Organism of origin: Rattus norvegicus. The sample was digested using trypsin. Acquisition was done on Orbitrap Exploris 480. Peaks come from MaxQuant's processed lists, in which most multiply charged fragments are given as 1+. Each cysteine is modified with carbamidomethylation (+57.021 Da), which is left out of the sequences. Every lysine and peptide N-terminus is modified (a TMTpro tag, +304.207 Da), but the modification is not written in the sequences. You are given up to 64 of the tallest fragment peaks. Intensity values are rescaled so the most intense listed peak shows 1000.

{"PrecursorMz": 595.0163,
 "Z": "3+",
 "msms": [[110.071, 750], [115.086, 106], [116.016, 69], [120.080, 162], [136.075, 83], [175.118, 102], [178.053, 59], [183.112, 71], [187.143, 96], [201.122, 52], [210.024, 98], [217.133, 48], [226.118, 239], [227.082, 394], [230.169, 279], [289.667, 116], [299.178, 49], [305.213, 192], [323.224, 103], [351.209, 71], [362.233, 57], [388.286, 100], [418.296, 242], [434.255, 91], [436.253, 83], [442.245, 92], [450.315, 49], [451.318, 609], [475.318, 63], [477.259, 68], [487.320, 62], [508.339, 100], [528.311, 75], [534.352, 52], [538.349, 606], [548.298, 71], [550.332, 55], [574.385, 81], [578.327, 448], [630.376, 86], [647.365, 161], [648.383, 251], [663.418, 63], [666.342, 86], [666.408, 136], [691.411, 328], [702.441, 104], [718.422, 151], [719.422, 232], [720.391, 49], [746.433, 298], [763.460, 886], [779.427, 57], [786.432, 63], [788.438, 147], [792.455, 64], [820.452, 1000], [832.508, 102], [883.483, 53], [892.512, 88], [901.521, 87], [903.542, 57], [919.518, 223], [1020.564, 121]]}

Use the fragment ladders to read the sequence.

A neutral mass of 1782.027 Da follows from the precursor at m/z 595.0163 with charge 3+.

y ions read from the C-terminal end; the starting point is water plus a proton (19.018):
y1 451.318: +432.300 = K(+304.21)
y2 538.349: +87.031 = S
y3 666.408: +128.059 = Q
y4 763.460: +97.052 = P
From the last y ion to the whole peptide (MH+): 1019.57 = a gap, not read here

b ladder, read from the N-terminal end, beginning with a proton (1.007):
b1 418.296: +417.289 = L/I with the terminal +304.21
b2 578.327: +160.031 = C(+57.02)
b3 691.411: +113.084 = L/I
b4 820.452: +129.041 = E
b5 919.518: +99.066 = V
b6 1020.564: +101.046 = T

It matches LCIEVTPQSK, which is 1782.021 Da by calculation. Caveat: nothing in these steps tells L from I.

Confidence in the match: almost certain, 99%
Identified fragments: 183.11 internal VT-H2O; 201.12 internal VT; 226.12 internal PQ; 305.21 intact tag; 418.30 b1+; 451.32 y1+; 538.35 y2+; 550.33 a2+; 578.33 b2+; 663.42 a3+; 666.41 y3+; 691.41 b3+; 746.43 y4-NH3+; 763.46 y4+; 792.46 a4+; 820.45 b4+; 919.52 b5+; 1020.56 b6+